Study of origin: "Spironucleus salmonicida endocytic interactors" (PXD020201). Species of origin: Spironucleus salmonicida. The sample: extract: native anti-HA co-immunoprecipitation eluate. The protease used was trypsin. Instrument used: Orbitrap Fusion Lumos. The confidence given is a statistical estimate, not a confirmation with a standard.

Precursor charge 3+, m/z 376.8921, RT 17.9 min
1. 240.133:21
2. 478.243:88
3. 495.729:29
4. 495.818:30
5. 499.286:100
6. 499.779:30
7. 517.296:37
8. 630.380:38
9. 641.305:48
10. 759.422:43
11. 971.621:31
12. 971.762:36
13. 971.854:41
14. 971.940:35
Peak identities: y4+ 517.296, y5+ 630.380, y6+ 759.422, b4+ 499.286, y8-NH3++ 499.779
Top hit: LQKELELQK
Conf.: 0.90
Next best: none in contention
Mods: none | Calculated monoisotopic mass: 1127.6550 Da | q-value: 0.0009 | Protein: Radial spokehead-like protein (SS50377_16655, V6LH27) | Residues: 354-362 | Protein's organism: Spironucleus salmonicida | Precursor neutral mass: 1127.654 Da